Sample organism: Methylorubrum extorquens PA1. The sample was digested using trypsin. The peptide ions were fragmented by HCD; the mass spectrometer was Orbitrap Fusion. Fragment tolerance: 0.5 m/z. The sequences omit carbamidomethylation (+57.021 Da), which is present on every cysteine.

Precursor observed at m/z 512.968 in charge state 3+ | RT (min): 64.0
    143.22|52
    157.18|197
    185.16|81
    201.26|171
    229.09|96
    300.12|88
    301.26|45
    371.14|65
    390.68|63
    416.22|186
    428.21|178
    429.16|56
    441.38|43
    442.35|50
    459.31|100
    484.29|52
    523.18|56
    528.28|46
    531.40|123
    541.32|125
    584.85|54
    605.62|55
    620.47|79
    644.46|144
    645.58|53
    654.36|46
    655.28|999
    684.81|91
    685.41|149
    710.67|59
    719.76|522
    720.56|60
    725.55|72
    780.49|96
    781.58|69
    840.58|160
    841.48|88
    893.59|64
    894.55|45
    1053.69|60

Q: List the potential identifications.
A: VEVRPQALLDQLR
Chance of being right: 99%

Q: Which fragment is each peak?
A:
| m/z | ion |
|---|---|
| 655.28 | y11²⁺ |
| 719.76 | y12²⁺ |
| 157.18 | y1-H2O |
| 416.22 | y3 |
| 201.26 | a2 |
| 644.46 | y5 |
| 531.40 | y4 |
| 780.49 | b7 |
| 229.09 | b2 |
| 300.12 | a3 |
| 893.59 | b8 |
| 390.68 | b7²⁺ |
| 1053.69 | y9 |
| 710.67 | y12-H2O²⁺ |
| 605.62 | y10²⁺ |
| 645.58 | y5 13C |
| 484.29 | b4 |
| 894.55 | b8 13C |

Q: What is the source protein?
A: Protein-L-isoaspartate O-methyltransferase (KEC54_26855, A0AAX3WEX1), residues 153 to 165; the same sequence is also encoded elsewhere (other genes: 1).